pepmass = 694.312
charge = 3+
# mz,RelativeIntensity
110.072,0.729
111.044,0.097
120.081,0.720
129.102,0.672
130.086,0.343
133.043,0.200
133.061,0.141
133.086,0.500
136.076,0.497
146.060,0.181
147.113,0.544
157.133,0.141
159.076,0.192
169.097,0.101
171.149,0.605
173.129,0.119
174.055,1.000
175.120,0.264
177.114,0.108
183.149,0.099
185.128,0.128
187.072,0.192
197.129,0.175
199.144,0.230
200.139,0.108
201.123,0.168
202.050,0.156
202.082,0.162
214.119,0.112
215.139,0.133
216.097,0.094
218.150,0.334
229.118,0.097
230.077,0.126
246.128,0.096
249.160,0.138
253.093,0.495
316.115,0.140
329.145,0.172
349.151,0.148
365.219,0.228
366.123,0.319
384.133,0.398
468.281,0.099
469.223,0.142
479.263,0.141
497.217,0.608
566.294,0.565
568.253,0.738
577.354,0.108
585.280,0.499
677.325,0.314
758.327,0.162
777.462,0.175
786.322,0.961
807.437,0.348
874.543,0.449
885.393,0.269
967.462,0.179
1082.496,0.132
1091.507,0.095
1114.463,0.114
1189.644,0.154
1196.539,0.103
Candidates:
- HDMLAW[Dioxidation]VNDC[Carbamidomethyl]LQSNFAK (fairly high)
Matched intensity: 62%
Bond coverage: 14 of 16
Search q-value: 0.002
Measured neutral mass: 2079.914 Da
Ions assigned:
mz,ion
110.072,imm(H)
120.081,imm(F)
129.102,y1-H2O
130.086,y1-NH3
133.043,imm(C(cam))
147.113,y1
157.133,int(LA-CO)
185.128,int(LA)
200.139,y2-H2O
201.123,y2-NH3
202.082,int(SN)
214.119,int(VN)
216.097,int(QS)
218.150,y2
230.077,int(ND)
253.093,b2
329.145,int(VND)
349.151,int(SNF)
365.219,y3
366.123,b3-H2O
384.133,b3
469.223,a4
479.263,y4
497.217,b4
566.294,y5
568.253,b5
677.325,y6-NH3
758.327,b12 2+
786.322,b6
807.437,y7
885.393,b7
967.462,y8
1082.496,y9
1114.463,b9
1196.539,y10

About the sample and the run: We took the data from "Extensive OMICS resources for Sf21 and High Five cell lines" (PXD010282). Species in the dataset: Spodoptera frugiperda and Trichoplusia ni. Conditions of this sample: strain: Sf21; material: cells; extract: tryptic peptides, high pH reversed-phase prefractionated; method: MaxQuant Andromeda peak list, HCD FTMS. Proteolytic enzyme: trypsin. Fragments with a clear isotope pattern were recalculated as singly charged ions.